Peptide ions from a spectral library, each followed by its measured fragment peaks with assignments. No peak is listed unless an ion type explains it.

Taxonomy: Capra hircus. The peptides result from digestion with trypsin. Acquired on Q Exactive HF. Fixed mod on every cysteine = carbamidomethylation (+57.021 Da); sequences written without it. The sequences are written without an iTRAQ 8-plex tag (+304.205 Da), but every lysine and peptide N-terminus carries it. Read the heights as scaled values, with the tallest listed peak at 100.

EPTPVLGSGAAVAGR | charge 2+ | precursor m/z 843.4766
- 1252.701=100 <y14>
- 1234.701=8 <y14-H2O>
- 1155.646=5 <y13>
- 1054.600=29 <y12>
- 957.555=6 <y11>
- 858.484=13 <y10>
- 745.397=17 <y9>
- 601.343=4 <y7>
- 531.308=3 <b2>
- 473.285=3 <y5>
- 434.250=67 <b1>
- 406.259=8 <a1>
- 402.252=3 <y4>
- 395.230=4 <internal PTPV>
- 305.212=4 <whole tag>
- 242.150=3 <internal AAV>
- 197.129=7 <internal PV>
- 175.119=11 <y1>
- 171.114=5 <internal LG>
- 169.134=10 <internal PV-CO>
- 158.093=5 <y1-NH3>
- 112.087=4 <immonium R-NH3>
Match probability: 99%

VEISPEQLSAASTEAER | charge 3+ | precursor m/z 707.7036
- 959.539=18 <b6>
- 921.427=52 <y9>
- 834.402=25 <y8>
- 763.353=31 <y7>
- 733.433=65 <b4>
- 715.429=28 <b4-H2O>
- 692.319=35 <y6>
- 646.400=40 <b3>
- 533.320=55 <b2>
- 404.277=40 <b1>
- 375.198=15 <y3>
- 175.119=100 <y1>
- 158.093=21 <y1-NH3>
- 102.055=20 <immonium E>
- 101.071=26 <immonium Q>
Match probability: 98%

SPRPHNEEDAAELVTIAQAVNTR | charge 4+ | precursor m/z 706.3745
- 973.543=23 <y9>
- 875.933=12 <b13++>
- 872.497=16 <y8>
- 819.393=100 <b12++>
- 759.411=43 <y7>
- 754.872=54 <b11++>
- 719.353=58 <b10++>
- 688.375=26 <y6>
- 683.834=62 <b9++>
- 626.318=12 <b8++>
- 561.800=9 <b7++>
- 560.316=17 <y5>
- 489.278=14 <y4>
- 479.904=14 <b10+++>
- 456.224=15 <b9+++>
- 392.241=11 <b1>
- 390.209=8 <y3>
- 305.209=13 <whole tag>
- 175.119=45 <y1>
- 158.092=11 <y1-NH3>
- 112.087=10 <immonium R-NH3>
- 102.055=14 <immonium E>
Match probability: 99%

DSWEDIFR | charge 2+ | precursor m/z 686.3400
- 952.461=64 <y7>
- 937.422=66 <b5>
- 934.447=12 <y7-H2O>
- 865.436=16 <y6>
- 822.382=10 <b4>
- 693.343=11 <b3>
- 665.351=13 <a3>
- 550.299=21 <y4>
- 518.190=14 <internal SWED>
- 507.267=21 <b2>
- 435.273=87 <y3>
- 420.236=68 <b1>
- 322.187=18 <y2>
- 305.161=34 <y2-NH3>
- 175.119=100 <y1>
- 159.092=30 <immonium W>
- 158.092=22 <y1-NH3>
- 102.055=11 <immonium E>
Match probability: 99%

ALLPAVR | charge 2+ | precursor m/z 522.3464
- 770.508=11 <b5>
- 668.447=44 <y6>
- 602.414=56 <b3>
- 574.421=9 <a3>
- 555.358=27 <y5>
- 538.335=9 <y5-NH3>
- 489.330=70 <b2>
- 442.276=68 <y4>
- 425.251=74 <y4-NH3>
- 376.246=82 <b1>
- 348.251=13 <a1>
- 328.196=8 <y3-NH3>
- 282.183=9 <internal LPA>
- 268.166=26 <internal PAV>
- 257.161=21 <y2-NH3>
- 175.119=100 <y1>
- 158.092=21 <y1-NH3>
Match probability: 90%